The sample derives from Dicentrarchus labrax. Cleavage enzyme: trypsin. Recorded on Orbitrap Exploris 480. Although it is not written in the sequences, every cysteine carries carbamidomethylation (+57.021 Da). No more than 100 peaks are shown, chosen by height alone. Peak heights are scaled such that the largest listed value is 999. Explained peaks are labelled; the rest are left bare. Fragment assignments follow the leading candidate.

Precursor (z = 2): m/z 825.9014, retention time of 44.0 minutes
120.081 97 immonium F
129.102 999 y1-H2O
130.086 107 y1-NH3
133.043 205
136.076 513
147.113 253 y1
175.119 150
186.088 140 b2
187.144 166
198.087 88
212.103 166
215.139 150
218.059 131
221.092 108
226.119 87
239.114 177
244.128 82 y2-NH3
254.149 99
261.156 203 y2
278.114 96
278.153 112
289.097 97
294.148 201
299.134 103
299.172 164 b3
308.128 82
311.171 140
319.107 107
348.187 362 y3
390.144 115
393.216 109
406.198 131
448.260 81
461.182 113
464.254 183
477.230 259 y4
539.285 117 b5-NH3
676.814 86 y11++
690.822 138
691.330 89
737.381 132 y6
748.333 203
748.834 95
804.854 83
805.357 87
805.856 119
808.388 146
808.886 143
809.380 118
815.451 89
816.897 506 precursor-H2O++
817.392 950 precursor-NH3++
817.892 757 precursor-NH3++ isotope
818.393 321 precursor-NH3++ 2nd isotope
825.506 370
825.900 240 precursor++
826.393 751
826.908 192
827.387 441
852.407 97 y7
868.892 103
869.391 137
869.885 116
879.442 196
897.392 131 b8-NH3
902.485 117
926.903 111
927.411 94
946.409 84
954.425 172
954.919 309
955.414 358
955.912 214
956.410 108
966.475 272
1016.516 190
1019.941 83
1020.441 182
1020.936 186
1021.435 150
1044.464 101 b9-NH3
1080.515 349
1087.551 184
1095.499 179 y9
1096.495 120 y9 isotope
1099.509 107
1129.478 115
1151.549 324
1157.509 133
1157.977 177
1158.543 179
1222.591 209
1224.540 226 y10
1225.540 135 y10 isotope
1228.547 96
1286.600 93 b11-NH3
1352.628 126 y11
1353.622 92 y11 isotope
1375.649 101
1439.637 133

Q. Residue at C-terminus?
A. Lysine, i.e. K.

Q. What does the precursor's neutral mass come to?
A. Using (m/z − 1.00728) × 2, the mass is 1649.788 Da.

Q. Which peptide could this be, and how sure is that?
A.
1. QGLKENEDFIESNK, probability 0.99